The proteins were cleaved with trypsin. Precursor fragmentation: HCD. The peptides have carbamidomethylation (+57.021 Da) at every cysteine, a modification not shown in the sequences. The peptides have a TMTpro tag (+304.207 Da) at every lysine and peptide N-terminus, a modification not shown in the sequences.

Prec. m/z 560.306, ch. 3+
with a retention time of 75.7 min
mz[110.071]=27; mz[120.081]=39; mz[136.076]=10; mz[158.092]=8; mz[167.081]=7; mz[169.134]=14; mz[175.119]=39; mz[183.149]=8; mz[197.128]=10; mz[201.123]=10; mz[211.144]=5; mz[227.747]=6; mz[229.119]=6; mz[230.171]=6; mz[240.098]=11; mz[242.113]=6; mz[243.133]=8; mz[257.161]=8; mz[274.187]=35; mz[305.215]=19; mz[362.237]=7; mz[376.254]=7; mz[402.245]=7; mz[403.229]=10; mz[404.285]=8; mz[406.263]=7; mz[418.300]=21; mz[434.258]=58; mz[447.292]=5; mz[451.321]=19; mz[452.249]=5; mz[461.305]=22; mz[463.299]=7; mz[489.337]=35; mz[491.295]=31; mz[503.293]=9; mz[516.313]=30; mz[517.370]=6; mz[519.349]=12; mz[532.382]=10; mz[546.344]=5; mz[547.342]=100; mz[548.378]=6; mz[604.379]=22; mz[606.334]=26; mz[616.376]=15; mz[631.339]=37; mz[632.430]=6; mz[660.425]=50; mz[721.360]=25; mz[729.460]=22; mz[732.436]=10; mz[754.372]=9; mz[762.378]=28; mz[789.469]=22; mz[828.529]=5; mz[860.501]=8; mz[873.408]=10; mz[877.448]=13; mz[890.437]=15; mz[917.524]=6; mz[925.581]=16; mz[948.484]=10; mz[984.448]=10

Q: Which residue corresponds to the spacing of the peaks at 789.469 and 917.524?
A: It works out to 128.055, which fits glutamine (Q) (residue mass 128.059).

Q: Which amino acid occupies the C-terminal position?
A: Arginine (R).

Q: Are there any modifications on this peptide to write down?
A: None to report.

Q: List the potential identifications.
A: ELLEQMDLEVR (high)

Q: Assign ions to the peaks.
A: 175.119 y1 | 274.187 y2 | 403.229 y3 | 516.313 y4 | 631.339 y5 | 762.378 y6 | 890.437 y7 | 434.258 b1 | 547.342 b2 | 660.425 b3 | 789.469 b4 | 917.524 b5 | 158.092 y1-NH3 | 257.161 y2-NH3 | 873.408 y7-NH3 | 406.263 a1 | 519.349 a2 | 632.430 a3 | 201.123 internal DL-CO | 229.119 internal DL | 243.133 internal LE | 305.215 whole tag

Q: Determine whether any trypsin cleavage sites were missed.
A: Missed cleavages: none.

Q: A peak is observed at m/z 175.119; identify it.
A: Ion: y1. m/z: 175.119. Corresponds to the last residue (R), charge 1+.

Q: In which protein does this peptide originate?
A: Vesicle transport through interaction with t-SNAREs homolog 1A (VTI1A, Q96AJ9), residues 50 to 60.